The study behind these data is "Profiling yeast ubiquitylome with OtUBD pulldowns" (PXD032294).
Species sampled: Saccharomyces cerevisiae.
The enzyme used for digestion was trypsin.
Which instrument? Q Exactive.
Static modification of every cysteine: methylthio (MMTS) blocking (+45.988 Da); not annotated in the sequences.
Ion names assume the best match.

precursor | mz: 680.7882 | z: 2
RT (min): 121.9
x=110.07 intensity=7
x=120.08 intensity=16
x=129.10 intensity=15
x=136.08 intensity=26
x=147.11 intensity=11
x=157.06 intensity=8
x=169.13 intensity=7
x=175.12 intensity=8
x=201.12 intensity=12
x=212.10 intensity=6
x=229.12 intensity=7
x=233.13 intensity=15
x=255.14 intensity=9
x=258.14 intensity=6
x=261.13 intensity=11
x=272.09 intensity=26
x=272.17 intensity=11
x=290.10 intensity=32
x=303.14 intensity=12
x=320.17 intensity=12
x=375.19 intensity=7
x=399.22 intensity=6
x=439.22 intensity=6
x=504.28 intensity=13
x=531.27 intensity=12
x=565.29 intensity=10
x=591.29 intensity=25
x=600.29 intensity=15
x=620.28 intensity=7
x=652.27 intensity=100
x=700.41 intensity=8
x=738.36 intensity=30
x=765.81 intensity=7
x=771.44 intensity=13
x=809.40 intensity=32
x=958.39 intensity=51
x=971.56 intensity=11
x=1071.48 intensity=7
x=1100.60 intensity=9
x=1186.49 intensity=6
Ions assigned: y1+ +R 175.12 | y2+ +P 272.17 | y5+ +STM 591.29 | y6+ +F 738.36 | y7+ +A 809.40 | y8+ +C 958.39 | y9+ +L 1071.48 | b3+ +SSD 290.10 | y2-NH3+ 255.14 | b2-H2O+ 157.06 | b3-H2O+ 272.09 | internal DL-CO 201.12 | internal DL 229.12 | imm. F 120.08
Suggested sequence: SSDLCAFSTMPR
Confidence in the match: very strong, 99%
Modifications: only the fixed ones
Calculated mass: 1359.5621 Da
Error: -0.2 ppm
Cleavages seen: 7 of 11
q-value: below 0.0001
Residues the ladder does not order: S1-D3, S8-M10